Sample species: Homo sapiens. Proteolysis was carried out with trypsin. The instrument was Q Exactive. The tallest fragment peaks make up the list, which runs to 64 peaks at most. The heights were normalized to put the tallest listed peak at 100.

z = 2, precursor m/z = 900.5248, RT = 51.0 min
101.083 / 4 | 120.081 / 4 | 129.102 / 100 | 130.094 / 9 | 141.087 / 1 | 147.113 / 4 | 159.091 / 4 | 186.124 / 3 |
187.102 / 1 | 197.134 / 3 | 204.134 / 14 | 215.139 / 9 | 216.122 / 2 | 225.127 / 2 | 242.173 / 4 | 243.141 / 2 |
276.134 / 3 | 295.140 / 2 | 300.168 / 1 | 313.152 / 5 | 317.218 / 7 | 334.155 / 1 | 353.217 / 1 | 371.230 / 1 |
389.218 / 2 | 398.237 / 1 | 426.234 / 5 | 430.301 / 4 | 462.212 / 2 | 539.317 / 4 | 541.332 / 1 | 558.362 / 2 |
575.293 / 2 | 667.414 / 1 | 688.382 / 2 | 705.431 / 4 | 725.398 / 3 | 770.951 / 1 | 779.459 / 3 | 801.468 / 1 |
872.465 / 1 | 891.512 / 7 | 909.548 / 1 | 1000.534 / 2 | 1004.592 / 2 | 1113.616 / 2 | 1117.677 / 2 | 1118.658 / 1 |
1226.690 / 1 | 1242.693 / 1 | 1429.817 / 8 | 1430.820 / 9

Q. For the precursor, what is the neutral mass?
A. It is 1799.035 Da, since (m/z − 1.00728) × 2 gives that value.

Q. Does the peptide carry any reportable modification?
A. No modification to report.

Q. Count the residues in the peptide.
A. Residue count: 15.

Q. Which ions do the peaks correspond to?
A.
147.113: y1 +K
204.134: y2 +G
317.218: y3 +L
430.301: y4 +L
558.362: y5 +Q
705.431: y6 +F
891.512: y7 +W
1004.592: y8 +L
1117.677: y9 +L
1429.817: y12 +PSQ
779.459: y13^2 +K
371.230: b3 +ELK
909.548: b8
1242.693: b10 +WF
129.102: y1-H2O
186.124: y2-H2O
541.332: y5-NH3
770.951: y13-NH3^2
353.217: b3-H2O
215.139: a2
295.140: int(PSQ-H2O)
313.152: int(PSQ)
389.218: int(FQL)
426.234: int(PSQL)
462.212: int(WFQ)
539.317: int(PSQLL)
725.398: int(PSQLLW)
120.081: F immonium
159.091: W immonium
1430.820: y12 isotope

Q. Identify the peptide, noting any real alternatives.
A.
- ELKPSQLLWFQLLGK 99%

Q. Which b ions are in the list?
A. b3, b8 and b10.

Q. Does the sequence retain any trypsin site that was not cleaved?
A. Zero missed sites.

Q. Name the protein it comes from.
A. Protein C3orf33 (C3orf33, Q6P1S2), residues 134 to 148.